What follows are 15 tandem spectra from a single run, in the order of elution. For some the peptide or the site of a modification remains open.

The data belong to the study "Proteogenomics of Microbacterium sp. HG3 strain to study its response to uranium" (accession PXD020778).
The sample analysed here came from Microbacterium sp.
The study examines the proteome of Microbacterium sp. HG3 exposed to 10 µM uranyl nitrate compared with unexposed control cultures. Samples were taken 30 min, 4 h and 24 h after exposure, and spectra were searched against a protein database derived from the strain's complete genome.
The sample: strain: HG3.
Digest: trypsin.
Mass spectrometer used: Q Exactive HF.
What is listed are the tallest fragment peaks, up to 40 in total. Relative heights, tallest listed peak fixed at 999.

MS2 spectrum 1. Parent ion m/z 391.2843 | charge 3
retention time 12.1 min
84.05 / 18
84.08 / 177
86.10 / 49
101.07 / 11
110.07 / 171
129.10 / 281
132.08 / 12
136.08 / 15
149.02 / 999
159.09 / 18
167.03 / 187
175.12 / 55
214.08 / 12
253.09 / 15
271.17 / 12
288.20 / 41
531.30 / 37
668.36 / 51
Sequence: no confident match

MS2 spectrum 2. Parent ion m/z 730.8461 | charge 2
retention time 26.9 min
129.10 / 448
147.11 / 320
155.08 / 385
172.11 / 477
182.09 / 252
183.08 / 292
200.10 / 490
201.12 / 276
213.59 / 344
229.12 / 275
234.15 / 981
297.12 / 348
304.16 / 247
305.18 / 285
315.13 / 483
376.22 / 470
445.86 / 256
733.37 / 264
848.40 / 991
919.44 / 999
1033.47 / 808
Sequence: not identified

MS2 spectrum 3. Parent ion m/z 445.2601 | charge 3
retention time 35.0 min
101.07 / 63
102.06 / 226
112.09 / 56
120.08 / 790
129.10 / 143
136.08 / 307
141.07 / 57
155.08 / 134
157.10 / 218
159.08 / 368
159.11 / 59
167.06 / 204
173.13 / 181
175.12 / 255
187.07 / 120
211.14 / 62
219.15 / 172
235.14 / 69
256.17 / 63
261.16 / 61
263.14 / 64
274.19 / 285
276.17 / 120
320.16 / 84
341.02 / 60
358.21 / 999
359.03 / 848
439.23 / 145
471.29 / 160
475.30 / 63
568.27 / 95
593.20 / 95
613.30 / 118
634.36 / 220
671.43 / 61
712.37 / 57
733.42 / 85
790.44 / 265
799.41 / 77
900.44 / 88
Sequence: unassigned
Some peaks fit a peptide that may have been co-isolated: VGVYIPGGK, charge 2, m/z 445.26; its peaks: b2 at 157.10 | b3 at 256.17 | y3 at 261.16 | y4 at 358.21 | y5 at 471.29 | y6 at 634.36 | y7 at 733.42 | y8 at 790.44

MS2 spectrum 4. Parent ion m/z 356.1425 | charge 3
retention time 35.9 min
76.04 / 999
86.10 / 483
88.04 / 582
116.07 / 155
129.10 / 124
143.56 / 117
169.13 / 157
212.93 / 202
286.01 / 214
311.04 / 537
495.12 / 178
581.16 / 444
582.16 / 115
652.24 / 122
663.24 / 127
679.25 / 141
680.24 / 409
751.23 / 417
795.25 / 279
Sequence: unassigned

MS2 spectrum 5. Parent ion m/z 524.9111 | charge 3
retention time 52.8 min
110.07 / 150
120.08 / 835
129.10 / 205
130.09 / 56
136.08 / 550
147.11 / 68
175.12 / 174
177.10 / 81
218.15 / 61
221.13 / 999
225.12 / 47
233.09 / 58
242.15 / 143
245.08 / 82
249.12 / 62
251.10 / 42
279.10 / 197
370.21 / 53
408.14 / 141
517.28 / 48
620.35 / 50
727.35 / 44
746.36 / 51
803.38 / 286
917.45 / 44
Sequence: none found

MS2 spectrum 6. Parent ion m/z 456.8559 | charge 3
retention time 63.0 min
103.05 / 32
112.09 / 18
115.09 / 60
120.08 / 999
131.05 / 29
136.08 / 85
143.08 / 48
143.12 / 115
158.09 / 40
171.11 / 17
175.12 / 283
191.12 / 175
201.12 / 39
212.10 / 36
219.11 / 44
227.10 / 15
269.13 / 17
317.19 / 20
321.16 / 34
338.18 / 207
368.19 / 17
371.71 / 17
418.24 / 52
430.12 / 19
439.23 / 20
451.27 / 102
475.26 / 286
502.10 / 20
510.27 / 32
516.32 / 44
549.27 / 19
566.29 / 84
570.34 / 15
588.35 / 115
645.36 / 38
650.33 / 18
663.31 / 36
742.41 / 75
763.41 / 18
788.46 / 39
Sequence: no reliable match
Some peaks fit a peptide that may have been co-isolated: AAGPNVASIIGTAAR, charge 3, m/z 456.92; its peaks: b2 at 143.08 | y1 at 175.12 | y3 at 317.19 | y4 at 418.24 | y5 at 475.26 | y6 at 588.35 | y8 at 788.46

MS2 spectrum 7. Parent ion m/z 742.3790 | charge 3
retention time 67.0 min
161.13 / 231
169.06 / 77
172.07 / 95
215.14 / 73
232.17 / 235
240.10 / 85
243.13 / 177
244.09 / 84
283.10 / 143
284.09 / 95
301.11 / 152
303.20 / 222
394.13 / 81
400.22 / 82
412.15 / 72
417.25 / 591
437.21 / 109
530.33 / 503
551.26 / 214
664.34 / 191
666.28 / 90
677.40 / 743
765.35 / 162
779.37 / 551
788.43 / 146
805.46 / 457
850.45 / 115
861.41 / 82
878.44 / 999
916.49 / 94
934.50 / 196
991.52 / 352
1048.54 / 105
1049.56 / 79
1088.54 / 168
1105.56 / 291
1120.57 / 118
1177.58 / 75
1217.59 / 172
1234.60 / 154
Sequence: LEAAGDDIGALAHAYRAFAHR
Posterior probability: 35%
Assigned peaks: a2 at 215.14 | b2 at 243.13 | y8 at 991.52 | b13 at 1234.60

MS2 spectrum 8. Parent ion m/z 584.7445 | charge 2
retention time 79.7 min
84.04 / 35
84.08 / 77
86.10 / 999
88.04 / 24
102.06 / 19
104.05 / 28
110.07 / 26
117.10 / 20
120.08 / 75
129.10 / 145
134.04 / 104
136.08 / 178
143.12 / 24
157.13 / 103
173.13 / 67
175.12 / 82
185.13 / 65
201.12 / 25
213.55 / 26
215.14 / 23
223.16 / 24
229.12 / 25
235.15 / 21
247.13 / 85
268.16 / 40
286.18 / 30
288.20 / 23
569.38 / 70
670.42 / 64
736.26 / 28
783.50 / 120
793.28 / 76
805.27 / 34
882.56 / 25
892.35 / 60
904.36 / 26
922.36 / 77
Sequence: not identified

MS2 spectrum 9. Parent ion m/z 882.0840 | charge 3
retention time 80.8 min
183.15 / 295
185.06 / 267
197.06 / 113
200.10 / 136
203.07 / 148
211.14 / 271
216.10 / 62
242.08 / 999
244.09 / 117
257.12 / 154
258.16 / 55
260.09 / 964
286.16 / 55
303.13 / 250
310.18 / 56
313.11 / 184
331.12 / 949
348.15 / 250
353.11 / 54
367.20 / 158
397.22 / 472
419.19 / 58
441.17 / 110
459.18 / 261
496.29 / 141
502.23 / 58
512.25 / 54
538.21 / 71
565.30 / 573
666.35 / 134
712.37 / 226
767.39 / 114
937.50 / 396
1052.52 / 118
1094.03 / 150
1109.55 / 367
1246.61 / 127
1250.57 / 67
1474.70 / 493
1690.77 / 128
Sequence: no peptide assigned

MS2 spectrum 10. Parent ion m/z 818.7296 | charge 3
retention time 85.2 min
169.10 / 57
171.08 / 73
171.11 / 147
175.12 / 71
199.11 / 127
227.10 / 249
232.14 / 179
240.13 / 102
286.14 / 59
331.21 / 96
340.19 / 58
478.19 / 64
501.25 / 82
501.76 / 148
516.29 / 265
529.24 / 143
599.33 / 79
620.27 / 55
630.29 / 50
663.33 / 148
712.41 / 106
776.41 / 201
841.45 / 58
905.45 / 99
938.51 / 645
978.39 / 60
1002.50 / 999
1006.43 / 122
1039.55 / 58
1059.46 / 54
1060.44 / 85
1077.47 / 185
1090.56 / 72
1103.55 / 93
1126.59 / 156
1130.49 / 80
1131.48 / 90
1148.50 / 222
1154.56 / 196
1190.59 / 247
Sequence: no peptide assigned

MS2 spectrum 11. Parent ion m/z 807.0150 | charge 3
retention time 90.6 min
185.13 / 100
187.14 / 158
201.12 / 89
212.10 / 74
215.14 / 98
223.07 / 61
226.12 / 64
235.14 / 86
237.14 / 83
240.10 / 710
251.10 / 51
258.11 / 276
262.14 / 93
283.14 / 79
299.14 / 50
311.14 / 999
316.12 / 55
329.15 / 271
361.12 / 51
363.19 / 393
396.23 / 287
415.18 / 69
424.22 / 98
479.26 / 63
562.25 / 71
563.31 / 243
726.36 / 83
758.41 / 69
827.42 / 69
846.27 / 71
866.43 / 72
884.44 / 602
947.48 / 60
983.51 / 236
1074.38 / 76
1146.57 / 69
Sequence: not identified

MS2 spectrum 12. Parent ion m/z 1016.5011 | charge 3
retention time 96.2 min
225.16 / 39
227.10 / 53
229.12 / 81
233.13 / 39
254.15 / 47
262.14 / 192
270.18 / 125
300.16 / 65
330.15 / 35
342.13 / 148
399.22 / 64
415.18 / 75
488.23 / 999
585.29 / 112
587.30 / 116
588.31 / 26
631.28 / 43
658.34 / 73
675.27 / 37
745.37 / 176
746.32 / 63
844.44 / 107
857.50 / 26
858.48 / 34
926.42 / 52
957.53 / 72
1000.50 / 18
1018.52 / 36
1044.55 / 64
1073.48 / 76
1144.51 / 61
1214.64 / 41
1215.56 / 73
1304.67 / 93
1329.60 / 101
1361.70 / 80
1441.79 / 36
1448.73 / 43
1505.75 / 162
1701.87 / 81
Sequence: unknown

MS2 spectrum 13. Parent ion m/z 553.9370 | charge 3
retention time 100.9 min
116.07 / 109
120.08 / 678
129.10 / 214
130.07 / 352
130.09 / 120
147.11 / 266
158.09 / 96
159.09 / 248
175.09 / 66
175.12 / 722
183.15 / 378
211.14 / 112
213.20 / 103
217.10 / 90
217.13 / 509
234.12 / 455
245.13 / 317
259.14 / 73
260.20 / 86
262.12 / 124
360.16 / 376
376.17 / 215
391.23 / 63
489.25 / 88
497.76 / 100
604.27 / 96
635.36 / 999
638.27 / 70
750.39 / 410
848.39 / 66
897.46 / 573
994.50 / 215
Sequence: unidentified

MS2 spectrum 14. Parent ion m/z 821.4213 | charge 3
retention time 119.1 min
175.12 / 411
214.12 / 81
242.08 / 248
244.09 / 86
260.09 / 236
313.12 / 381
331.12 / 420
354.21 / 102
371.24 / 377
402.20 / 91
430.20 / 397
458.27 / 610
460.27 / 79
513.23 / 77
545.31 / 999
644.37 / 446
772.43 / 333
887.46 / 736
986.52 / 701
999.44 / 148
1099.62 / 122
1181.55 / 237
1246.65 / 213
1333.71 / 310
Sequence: unassigned

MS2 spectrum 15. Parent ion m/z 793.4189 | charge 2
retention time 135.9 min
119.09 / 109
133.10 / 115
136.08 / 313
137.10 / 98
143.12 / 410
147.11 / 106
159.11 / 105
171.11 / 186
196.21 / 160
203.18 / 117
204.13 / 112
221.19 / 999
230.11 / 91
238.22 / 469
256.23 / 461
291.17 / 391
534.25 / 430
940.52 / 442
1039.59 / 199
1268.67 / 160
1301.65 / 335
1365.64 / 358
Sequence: unidentified